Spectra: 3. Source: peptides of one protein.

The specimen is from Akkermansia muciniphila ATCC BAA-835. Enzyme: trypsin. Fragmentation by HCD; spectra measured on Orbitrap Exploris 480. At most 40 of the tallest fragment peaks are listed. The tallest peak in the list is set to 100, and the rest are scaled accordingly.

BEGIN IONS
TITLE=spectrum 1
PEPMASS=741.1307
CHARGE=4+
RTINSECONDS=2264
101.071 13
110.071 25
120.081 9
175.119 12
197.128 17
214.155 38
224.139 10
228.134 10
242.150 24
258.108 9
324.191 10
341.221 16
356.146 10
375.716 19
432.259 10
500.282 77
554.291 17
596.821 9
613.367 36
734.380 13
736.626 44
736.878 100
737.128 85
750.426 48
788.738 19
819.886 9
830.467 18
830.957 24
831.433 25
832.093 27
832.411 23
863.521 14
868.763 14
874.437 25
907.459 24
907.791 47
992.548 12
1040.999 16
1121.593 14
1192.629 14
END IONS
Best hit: QLVQEYGREPTPEEIAEEIHLPVER - 99%
Marked peaks: y(1) 175.12; y(4) 500.28; y(5) 613.37; y(6) 750.43; y(6)(2+) 375.72; y(7) 863.52; y(7)(2+) 432.26; y(8) 992.55; y(9) 1121.59; y(10) 1192.63; y(10)(2+) 596.82; y(14)(3+) 554.29; y(19)(3+) 734.38; y(20)(3+) 788.74; y(22)(3+) 874.44; y(23)(3+) 907.46; b(2) 242.15; b(3) 341.22; b(2)-H2O 224.14; b(3)-NH3 324.19; b(14)-H2O(2+) 819.89; b(18)-H2O(2+) 1041.00; a(1) 101.07; a(2) 214.16; precursor-H2O(4+) 736.63; precursor-NH3(4+) 736.88; internal-PV 197.13; internal-VQ 228.13; internal-QE 258.11; internal-PEE 356.15; immonium H 110.07; precursor-NH3(4+) isotope 737.13; y(23)(3+) isotope 907.79

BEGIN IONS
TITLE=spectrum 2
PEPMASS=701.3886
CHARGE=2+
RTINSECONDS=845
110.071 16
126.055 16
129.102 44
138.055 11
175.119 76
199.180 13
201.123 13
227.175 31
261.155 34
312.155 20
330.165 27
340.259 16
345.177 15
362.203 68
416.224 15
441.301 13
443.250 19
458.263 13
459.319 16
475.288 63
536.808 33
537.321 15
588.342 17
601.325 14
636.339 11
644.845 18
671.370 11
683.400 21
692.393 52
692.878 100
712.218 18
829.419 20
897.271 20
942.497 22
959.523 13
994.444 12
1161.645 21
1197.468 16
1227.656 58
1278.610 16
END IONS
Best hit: LSEILEEERKR - 99%
Marked peaks: y(1) 175.12; y(3) 459.32; y(7) 959.52; y(8)(2+) 536.81; y(9)(2+) 601.33; y(10)(2+) 644.85; b(2) 201.12; b(3) 330.17; b(4) 443.25; b(10) 1227.66; y(3)-H2O 441.30; y(6)-NH3 829.42; y(7)-NH3 942.50; b(3)-H2O 312.16; precursor-NH3(2+) 692.88; internal-IL-CO 199.18; internal-IL 227.18

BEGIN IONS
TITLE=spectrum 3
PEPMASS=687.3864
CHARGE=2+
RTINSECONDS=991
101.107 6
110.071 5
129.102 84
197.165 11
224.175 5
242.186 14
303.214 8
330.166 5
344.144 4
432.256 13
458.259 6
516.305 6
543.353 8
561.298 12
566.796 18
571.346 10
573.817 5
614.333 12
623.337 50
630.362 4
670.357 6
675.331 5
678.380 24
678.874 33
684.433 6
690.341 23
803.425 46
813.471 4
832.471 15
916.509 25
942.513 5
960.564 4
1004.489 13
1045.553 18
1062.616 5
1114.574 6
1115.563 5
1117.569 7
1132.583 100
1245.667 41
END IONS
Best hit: KLSEILEEERK - 99%
Marked peaks: y(2) 303.21; y(3) 432.26; y(4) 561.30; y(5) 690.34; y(6) 803.43; y(7) 916.51; y(8) 1045.55; y(9) 1132.58; y(9)(2+) 566.80; y(10) 1245.67; y(10)(2+) 623.34; b(2) 242.19; b(4) 458.26; b(5) 571.35; b(6) 684.43; b(7) 813.47; b(8) 942.51; b(10)(2+) 614.33; y(1)-H2O 129.10; y(9)-H2O 1114.57; y(9)-NH3 1115.56; b(2)-H2O 224.18; a(1) 101.11; a(5) 543.35; precursor-H2O(2+) 678.38; precursor-NH3(2+) 678.87; internal-LSE 330.17

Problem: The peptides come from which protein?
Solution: RNA polymerase sigma factor SigA (sigA, B2UM02).

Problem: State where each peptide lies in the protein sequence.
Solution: KLSEILEEERK (131-141), LSEILEEERKR (132-142), QLVQEYGREPTPEEIAEEIHLPVER (541-565).

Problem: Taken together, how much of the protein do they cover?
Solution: Of the 688 residues in the protein, the peptides cover 37, or 5%.